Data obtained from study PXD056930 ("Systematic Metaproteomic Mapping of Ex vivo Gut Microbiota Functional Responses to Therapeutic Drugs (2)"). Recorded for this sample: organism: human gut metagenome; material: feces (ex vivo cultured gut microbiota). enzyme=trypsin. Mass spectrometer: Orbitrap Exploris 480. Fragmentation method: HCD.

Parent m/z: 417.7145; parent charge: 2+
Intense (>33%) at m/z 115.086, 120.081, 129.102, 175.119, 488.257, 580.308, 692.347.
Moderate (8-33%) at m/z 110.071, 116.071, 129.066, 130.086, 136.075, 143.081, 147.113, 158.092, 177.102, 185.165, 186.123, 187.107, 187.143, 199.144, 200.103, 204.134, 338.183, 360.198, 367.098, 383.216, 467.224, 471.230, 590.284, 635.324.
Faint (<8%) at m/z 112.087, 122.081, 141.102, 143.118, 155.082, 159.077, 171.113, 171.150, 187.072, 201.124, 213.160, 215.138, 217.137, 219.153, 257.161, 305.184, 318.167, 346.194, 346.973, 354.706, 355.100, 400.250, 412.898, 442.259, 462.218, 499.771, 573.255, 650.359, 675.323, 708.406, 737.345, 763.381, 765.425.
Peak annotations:
y1+: 175.119
y3+: 360.198
y4+: 488.257
y5+: 635.324
y5++: 318.167
y6+: 692.347
y7+: 763.381
b2+: 143.081
b3+: 200.103
y1-NH3+: 158.092
y4-NH3+: 471.230
y6-NH3+: 675.323
a2+: 115.086
Imm-R-NH3: 112.087
Imm-F: 120.081
Assignment: AAGFQGQR [secure]
Modifications: none
Elemental formula: C35H55N13O11
Error: +0.1 ppm
Matched intensity: 40%
Cleavages seen: 6 of 7
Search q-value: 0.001
Observed mass: 833.414 Da
Termini: one end was not made by the enzyme